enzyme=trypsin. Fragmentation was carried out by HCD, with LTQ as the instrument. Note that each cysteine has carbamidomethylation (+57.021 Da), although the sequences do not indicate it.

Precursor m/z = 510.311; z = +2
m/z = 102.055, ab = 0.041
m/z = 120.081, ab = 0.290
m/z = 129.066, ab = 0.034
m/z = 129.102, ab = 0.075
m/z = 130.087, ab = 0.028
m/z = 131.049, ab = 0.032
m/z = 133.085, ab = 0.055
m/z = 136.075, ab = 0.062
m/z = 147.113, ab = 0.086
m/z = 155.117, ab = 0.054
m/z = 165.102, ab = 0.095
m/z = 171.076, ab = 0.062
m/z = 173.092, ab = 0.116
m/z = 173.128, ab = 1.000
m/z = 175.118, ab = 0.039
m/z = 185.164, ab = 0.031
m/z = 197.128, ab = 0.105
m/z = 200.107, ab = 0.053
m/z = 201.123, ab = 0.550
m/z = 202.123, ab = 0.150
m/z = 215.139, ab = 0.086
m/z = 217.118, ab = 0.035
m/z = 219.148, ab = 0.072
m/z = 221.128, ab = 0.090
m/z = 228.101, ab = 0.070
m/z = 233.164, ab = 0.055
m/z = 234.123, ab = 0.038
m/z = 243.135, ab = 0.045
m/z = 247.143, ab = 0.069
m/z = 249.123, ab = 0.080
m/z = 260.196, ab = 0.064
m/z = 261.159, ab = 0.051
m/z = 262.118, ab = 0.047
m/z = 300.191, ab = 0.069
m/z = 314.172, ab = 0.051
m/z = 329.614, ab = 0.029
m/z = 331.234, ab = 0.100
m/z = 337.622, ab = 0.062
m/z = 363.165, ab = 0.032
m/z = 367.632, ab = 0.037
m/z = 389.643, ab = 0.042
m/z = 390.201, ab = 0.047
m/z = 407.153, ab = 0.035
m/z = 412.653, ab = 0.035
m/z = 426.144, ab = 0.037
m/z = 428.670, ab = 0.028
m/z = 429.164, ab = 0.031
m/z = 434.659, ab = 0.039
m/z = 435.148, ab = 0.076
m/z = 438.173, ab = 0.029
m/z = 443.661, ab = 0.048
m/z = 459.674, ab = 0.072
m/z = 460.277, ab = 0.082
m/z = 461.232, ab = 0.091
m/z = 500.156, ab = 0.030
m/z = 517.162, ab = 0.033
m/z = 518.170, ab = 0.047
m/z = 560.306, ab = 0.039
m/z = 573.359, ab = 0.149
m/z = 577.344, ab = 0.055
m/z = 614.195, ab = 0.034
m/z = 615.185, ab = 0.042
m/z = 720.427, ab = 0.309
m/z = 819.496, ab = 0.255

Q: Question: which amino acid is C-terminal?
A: That is lysine (K).

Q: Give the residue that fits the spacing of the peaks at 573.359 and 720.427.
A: The step is 147.068; phenylalanine (F) has residue mass 147.068 and matches it.

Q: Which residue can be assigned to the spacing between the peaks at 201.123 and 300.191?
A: The two peaks differ by 99.068; this matches valine (V), residue mass 99.068.

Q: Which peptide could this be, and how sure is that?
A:
  SLVFIEALK: 0.99

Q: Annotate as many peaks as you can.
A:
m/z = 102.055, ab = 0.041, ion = immonium E
m/z = 120.081, ab = 0.290, ion = immonium F
m/z = 129.066, ab = 0.034, ion = ?
m/z = 129.102, ab = 0.075, ion = y1-H2O
m/z = 130.087, ab = 0.028, ion = y1-NH3
m/z = 131.049, ab = 0.032, ion = ?
m/z = 133.085, ab = 0.055, ion = ?
m/z = 136.075, ab = 0.062, ion = ?
m/z = 147.113, ab = 0.086, ion = y1
m/z = 155.117, ab = 0.054, ion = ?
m/z = 165.102, ab = 0.095, ion = ?
m/z = 171.076, ab = 0.062, ion = ?
m/z = 173.092, ab = 0.116, ion = ?
m/z = 173.128, ab = 1.000, ion = a2
m/z = 175.118, ab = 0.039, ion = ?
m/z = 185.164, ab = 0.031, ion = ?
m/z = 197.128, ab = 0.105, ion = ?
m/z = 200.107, ab = 0.053, ion = ?
m/z = 201.123, ab = 0.550, ion = b2
m/z = 202.123, ab = 0.150, ion = ?
m/z = 215.139, ab = 0.086, ion = int IE-CO
m/z = 217.118, ab = 0.035, ion = ?
m/z = 219.148, ab = 0.072, ion = int VF-CO
m/z = 221.128, ab = 0.090, ion = ?
m/z = 228.101, ab = 0.070, ion = ?
m/z = 233.164, ab = 0.055, ion = int FI-CO
m/z = 234.123, ab = 0.038, ion = ?
m/z = 243.135, ab = 0.045, ion = int IE
m/z = 247.143, ab = 0.069, ion = int VF
m/z = 249.123, ab = 0.080, ion = ?
m/z = 260.196, ab = 0.064, ion = y2
m/z = 261.159, ab = 0.051, ion = int FI
m/z = 262.118, ab = 0.047, ion = ?
m/z = 300.191, ab = 0.069, ion = b3
m/z = 314.172, ab = 0.051, ion = int IEA
m/z = 329.614, ab = 0.029, ion = ?
m/z = 331.234, ab = 0.100, ion = y3
m/z = 337.622, ab = 0.062, ion = ?
m/z = 363.165, ab = 0.032, ion = ?
m/z = 367.632, ab = 0.037, ion = ?
m/z = 389.643, ab = 0.042, ion = ?
m/z = 390.201, ab = 0.047, ion = int FIE
m/z = 407.153, ab = 0.035, ion = ?
m/z = 412.653, ab = 0.035, ion = ?
m/z = 426.144, ab = 0.037, ion = ?
m/z = 428.670, ab = 0.028, ion = ?
m/z = 429.164, ab = 0.031, ion = ?
m/z = 434.659, ab = 0.039, ion = ?
m/z = 435.148, ab = 0.076, ion = ?
m/z = 438.173, ab = 0.029, ion = ?
m/z = 443.661, ab = 0.048, ion = ?
m/z = 459.674, ab = 0.072, ion = ?
m/z = 460.277, ab = 0.082, ion = y4
m/z = 461.232, ab = 0.091, ion = ?
m/z = 500.156, ab = 0.030, ion = ?
m/z = 517.162, ab = 0.033, ion = ?
m/z = 518.170, ab = 0.047, ion = ?
m/z = 560.306, ab = 0.039, ion = ?
m/z = 573.359, ab = 0.149, ion = y5
m/z = 577.344, ab = 0.055, ion = ?
m/z = 614.195, ab = 0.034, ion = ?
m/z = 615.185, ab = 0.042, ion = ?
m/z = 720.427, ab = 0.309, ion = y6
m/z = 819.496, ab = 0.255, ion = y7

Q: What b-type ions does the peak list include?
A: b2 and b3.

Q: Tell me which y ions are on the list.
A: y1, y2, y3, y4, y5, y6 and y7.